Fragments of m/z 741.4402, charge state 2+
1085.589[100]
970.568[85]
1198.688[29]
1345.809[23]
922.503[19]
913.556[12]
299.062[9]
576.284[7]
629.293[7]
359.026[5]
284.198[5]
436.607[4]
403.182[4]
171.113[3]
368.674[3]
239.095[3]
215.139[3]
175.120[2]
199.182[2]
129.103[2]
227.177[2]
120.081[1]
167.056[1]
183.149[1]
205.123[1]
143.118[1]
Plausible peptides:
1. VALLDGPNTVLTLR (very likely, 90%)
Modified residues: none; Monoisotopic mass: 1480.8613 Da; Precursor error: +3.0 ppm; Share of listed intensity explained: 73%; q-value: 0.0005; Protein match: Uncharacterized protein (CHLRE_09g416800v5, A8J525); Taxon: Chlamydomonas reinhardtii; Observed mass: 1480.866 Da; Residues the ladder does not order: V1-A2, P7-L13
Fragment ions:
* 1085.589 = y10
* 970.568 = y9
* 1198.688 = y11
* 913.556 = y8
* 284.198 = b3
* 171.113 = b2
* 215.139 = int LT
* 175.120 = y1
* 199.182 = int LL-CO
* 227.177 = int LL
* 143.118 = a2

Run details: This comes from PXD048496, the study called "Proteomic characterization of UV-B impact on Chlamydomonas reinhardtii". Sample origin: Chlamydomonas reinhardtii. Experimental condition: material: cells, membrane-enriched pellet; treatment: UV-B; time: 16 h; medium: High Salt Medium. The peptides come from proteins digested with trypsin. Tandem mass spectra were obtained on Q Exactive HF.